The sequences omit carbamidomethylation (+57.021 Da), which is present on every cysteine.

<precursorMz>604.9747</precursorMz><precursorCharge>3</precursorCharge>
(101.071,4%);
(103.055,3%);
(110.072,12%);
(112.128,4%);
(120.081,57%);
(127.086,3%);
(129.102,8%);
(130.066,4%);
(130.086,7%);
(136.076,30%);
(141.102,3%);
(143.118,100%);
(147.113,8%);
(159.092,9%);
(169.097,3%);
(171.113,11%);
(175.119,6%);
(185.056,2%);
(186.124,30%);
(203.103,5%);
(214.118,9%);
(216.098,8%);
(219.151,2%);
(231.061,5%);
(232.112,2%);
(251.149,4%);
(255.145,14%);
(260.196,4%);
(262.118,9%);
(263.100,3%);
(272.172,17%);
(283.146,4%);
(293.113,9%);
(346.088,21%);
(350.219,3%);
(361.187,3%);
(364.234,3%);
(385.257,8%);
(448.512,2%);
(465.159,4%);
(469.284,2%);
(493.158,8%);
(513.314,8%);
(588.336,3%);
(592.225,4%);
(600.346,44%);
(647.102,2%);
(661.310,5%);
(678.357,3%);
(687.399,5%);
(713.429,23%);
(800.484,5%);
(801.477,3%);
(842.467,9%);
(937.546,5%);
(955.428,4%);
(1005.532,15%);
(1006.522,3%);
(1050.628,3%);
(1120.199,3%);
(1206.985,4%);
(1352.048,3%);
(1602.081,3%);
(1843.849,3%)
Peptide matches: {"NVFNWFYEISQIPR": "very strong, 99%"}
PTMs: none
Mass error: +1.5 ppm
Intensity explained: 51%
Cleavages seen: 11 of 13
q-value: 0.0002
Observed mass: 1811.902 Da
Residues whose order the peaks leave open: N1-V2, N4-W5
Fragment annotation:
(101.071,4%) imm. Q;
(103.055,3%) none;
(110.072,12%) none;
(112.128,4%) none;
(120.081,57%) imm. F;
(127.086,3%) none;
(129.102,8%) none;
(130.066,4%) none;
(130.086,7%) none;
(136.076,30%) imm. Y;
(141.102,3%) none;
(143.118,100%) none;
(147.113,8%) none;
(159.092,9%) imm. W;
(169.097,3%) none;
(171.113,11%) none;
(175.119,6%) y1;
(185.056,2%) none;
(186.124,30%) a2;
(203.103,5%) none;
(214.118,9%) b2;
(216.098,8%) internal-SQ;
(219.151,2%) none;
(231.061,5%) none;
(232.112,2%) none;
(251.149,4%) none;
(255.145,14%) y2-NH3;
(260.196,4%) none;
(262.118,9%) internal-FN;
(263.100,3%) none;
(272.172,17%) y2;
(283.146,4%) none;
(293.113,9%) internal-YE;
(346.088,21%) none;
(350.219,3%) none;
(361.187,3%) b3;
(364.234,3%) none;
(385.257,8%) y3;
(448.512,2%) none;
(465.159,4%) none;
(469.284,2%) none;
(493.158,8%) none;
(513.314,8%) y4;
(588.336,3%) none;
(592.225,4%) none;
(600.346,44%) y5;
(647.102,2%) none;
(661.310,5%) b5;
(678.357,3%) none;
(687.399,5%) none;
(713.429,23%) y6;
(800.484,5%) none;
(801.477,3%) none;
(842.467,9%) y7;
(937.546,5%) none;
(955.428,4%) none;
(1005.532,15%) y8;
(1006.522,3%) none;
(1050.628,3%) none;
(1120.199,3%) none;
(1206.985,4%) none;
(1352.048,3%) none;
(1602.081,3%) none;
(1843.849,3%) none

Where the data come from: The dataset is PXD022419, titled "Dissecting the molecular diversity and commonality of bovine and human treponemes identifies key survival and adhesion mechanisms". Sample conditions: organism: Treponema pedis; material: cell pellet. Proteolysis: trypsin. The data come from Q Exactive.